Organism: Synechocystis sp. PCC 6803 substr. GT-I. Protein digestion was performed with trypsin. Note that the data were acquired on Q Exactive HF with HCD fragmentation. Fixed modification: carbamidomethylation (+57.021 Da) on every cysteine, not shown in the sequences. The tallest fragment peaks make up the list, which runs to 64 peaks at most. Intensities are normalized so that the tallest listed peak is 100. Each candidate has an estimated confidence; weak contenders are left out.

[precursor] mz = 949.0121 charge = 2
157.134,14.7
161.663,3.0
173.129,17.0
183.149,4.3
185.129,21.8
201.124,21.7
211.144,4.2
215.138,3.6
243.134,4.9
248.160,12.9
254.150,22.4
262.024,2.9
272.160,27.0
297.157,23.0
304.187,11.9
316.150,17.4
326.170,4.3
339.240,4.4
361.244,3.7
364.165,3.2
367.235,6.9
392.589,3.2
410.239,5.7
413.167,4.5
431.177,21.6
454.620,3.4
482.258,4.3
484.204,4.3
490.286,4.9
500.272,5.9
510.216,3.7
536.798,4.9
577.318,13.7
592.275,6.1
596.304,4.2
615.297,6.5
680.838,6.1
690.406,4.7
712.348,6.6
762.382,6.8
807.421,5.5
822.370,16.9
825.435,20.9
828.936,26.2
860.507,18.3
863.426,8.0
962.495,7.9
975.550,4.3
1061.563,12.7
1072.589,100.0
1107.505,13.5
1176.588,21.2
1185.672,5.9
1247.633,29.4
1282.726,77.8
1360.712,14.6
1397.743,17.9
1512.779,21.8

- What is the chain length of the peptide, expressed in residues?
  It has 18 residues.

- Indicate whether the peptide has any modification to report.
  No modification to report.

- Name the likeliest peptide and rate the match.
  ALSLDDPLPDGLLSEITK
Chance of being right: 99%

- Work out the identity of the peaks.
  157.134 [a2]; 173.129 [int(LS-CO)]; 183.149 [int(PL-CO)]; 185.129 [b2]; 201.124 [int(LS)]; 211.144 [int(PL)]; 215.138 [int(IT)]; 243.134 [int(EI)]; 248.160 [y2]; 254.150 [b3-H2O]; 272.160 [b3]; 316.150 [int(SLD)]; 326.170 [int(DPL)]; 361.244 [y3]; 367.235 [b4-H2O]; 431.177 [int(SLDD)]; 482.258 [b5-H2O]; 490.286 [y4]; 500.272 [b5]; 536.798 [y10++]; 577.318 [y5]; 615.297 [b6]; 690.406 [y6]; 712.348 [b7]; 807.421 [b8-H2O]; 825.435 [b8]; 860.507 [y8]; 1072.589 [y10]; 1185.672 [y11]; 1282.726 [y12]; 1397.743 [y13]; 1512.779 [y14]

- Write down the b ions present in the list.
  b2, b3, b5, b6, b7 and b8.

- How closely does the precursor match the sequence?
  m/z (calc) = 949.0119; error = +0.2 ppm.

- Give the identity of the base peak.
  The peak at m/z 1072.589 is y10: the last 10 residues (PDGLLSEITK), charge 1+.

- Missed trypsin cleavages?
  Count: 0.